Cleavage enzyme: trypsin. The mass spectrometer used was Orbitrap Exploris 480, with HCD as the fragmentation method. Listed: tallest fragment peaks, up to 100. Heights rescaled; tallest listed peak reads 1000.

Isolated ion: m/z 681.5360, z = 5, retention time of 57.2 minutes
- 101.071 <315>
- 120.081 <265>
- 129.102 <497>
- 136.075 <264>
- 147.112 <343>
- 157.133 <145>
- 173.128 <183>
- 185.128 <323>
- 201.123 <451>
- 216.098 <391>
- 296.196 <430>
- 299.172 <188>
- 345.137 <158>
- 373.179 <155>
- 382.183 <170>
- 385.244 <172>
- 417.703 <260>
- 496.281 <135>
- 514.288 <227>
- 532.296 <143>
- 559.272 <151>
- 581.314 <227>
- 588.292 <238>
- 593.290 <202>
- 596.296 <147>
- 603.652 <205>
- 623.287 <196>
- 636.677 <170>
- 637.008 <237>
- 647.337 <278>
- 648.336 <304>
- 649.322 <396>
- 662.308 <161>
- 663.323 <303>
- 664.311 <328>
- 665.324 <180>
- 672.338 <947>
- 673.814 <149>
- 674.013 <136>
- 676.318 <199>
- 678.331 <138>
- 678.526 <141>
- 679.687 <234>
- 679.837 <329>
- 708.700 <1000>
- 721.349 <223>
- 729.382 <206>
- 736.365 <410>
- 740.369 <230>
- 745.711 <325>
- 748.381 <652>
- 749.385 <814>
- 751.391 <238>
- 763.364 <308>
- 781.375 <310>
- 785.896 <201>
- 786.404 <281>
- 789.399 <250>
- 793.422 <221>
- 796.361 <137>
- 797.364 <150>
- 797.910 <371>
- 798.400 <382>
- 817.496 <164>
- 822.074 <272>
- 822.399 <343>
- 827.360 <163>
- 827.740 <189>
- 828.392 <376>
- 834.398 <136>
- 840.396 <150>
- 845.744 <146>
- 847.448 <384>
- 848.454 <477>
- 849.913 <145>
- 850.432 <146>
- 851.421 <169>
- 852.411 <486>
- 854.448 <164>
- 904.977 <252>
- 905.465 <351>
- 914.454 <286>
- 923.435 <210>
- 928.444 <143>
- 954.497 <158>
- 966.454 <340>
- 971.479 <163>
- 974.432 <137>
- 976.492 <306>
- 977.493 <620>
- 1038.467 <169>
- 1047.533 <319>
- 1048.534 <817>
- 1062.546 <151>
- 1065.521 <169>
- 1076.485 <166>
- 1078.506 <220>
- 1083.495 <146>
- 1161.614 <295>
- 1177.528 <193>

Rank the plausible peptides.
KSETFSTAADNQSEVTIHVLQGERPM[Oxidation]AAQNK - very high

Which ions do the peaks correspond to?
- Q immonium, 101.071
- F immonium, 120.081
- y1-H2O+, 129.102
- y1+, 147.112
- int. LQG, 299.172
- int. QSE, 345.137
- y10+++, 373.179
- b7-H2O++, 382.183
- b8-H2O++, 417.703
- y10++, 559.272
- b5+, 593.290
- y16+++, 603.652
- y17+++, 636.677
- y17+++ 13C, 637.008
- b6-H2O+, 662.308
- y6+, 678.331
- y18+++, 679.687
- y12++, 679.837
- y19+++, 708.700
- y13++, 729.382
- y20+++, 751.391
- b7-H2O+, 763.364
- b7+, 781.375
- y21+++, 789.399
- y14++, 797.910
- y22+++, 827.740
- b8-H2O+, 834.398
- y23+++, 851.421
- b8+, 852.411
- y15++, 854.448
- y16++, 904.977
- y8-NH3+, 914.454
- b9+, 923.435
- y17++, 954.497
- b10+, 1038.467
- y19++, 1062.546
Likely co-fragmented peptide: VTIAEVTDGTGAVK (2+), giving b2+ 201.123, b4+ 385.244, b5+ 514.288, y7+ 647.337, y8+ 748.381, y9+ 847.448, y10+ 976.492, y11+ 1047.533